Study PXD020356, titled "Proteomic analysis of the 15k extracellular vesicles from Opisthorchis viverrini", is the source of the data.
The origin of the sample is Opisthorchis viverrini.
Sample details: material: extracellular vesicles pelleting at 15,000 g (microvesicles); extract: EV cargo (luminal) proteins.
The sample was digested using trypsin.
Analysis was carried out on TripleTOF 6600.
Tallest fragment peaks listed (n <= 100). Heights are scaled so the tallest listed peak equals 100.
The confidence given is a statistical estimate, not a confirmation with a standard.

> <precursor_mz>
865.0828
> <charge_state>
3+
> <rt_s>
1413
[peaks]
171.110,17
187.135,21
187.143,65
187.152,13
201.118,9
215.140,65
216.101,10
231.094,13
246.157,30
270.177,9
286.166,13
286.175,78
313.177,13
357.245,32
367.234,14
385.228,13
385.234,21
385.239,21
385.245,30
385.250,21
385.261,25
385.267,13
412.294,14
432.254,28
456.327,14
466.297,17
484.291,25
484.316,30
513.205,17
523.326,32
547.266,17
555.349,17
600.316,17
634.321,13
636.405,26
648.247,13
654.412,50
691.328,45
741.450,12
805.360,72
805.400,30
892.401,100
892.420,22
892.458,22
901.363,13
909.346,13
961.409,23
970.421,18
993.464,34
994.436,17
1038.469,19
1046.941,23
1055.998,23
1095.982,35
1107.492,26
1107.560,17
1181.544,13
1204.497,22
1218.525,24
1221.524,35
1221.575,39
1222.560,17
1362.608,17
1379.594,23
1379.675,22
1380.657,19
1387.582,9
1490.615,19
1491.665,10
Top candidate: TIAVVGLSQDTESANNTSNGSDSVAR
Match probability: 99%
Modifications: none | Theoretical neutral mass: 2592.2263 Da | Intensity explained: 52% | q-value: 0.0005 | Order not fixed by the main ion series: T1-I2, G6-L7, Q9-D10, T11-E12, S13-A14, S18-N19, S21-D22, S23-V24, A25-R26
Peak assignments:
286.175 b3
805.360 y16(2+)
187.143 a2
215.140 b2
654.412 b7
691.328 y7
1221.524 y12
1095.982 y22-H2O(2+)
993.464 y10
523.326 b6-H2O
246.157 y2
484.316 b5
385.245 b4
432.254 y4
1107.492 y11
636.405 b7-H2O
1046.941 y21-NH3(2+)
961.409 y19-H2O(2+)
1379.594 y14
892.420 y9
1204.497 y12-NH3
970.421 y19(2+)
466.297 b5-H2O
1362.608 y14-NH3
367.234 b4-H2O
1181.544 y24-NH3(2+)
634.321 y6
741.450 b8